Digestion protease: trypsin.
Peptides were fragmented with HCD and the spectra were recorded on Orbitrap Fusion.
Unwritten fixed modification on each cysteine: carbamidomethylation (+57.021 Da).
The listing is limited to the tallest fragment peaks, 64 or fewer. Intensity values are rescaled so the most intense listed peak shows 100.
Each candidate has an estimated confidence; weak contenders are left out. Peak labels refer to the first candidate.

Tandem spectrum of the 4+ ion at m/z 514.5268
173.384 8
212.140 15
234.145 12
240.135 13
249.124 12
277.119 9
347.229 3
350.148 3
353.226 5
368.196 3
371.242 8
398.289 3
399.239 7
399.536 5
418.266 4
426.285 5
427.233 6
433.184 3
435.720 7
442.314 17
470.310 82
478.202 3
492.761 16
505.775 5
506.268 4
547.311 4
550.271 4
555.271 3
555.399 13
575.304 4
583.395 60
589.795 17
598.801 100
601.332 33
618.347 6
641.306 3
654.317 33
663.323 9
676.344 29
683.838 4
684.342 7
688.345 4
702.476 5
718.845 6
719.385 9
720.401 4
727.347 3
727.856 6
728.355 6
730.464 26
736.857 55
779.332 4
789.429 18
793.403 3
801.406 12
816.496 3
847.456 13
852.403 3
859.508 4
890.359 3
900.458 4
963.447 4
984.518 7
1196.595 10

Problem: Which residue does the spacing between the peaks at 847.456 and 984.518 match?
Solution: The spacing comes out at 137.062. That corresponds to histidine (H), residue mass 137.059.

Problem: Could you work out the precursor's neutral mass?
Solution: By the relation M = (m/z − 1.00728) × 4, M is 2054.078 Da.

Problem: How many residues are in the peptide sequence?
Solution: The peptide has 18 residues.

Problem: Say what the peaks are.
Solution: y2 +SK (234.145), y3 +L (347.229), y4 +A (418.266), y5 +E (547.311), y6 +A (618.347), y8 +QT (847.456), y9 +H (984.518), y9++ (492.761), y10++ +D (550.271), y11 +P (1196.595), y11++ (598.801), y11+++ (399.536), y12++ +E (663.323), y13++ +F (736.857), y14++ +I (793.403), b3 +RLT (371.242), b4 +V (470.310), b5 +I (583.395), b6 +F (730.464), b7 +E (859.508), y11-H2O++ (589.795), y12-H2O++ (654.317), y13-H2O++ (727.856), a4 (442.314), a5 (555.399), internal FE-CO (249.124), internal FE (277.119), internal PDH (350.148), internal PDHQ (478.202), y13-H2O++ 13C (728.355)

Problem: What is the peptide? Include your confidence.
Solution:
1. RLTVIFEPDHQTAEALSK, probability 99%

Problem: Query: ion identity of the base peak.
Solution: Ion y11++ is the peak at m/z 598.801: the last 11 residues (PDHQTAEALSK), charge 2+.

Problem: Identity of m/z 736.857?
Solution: You are looking at y13++ at m/z 736.857, which corresponds to the last 13 residues (FEPDHQTAEALSK), charge 2+.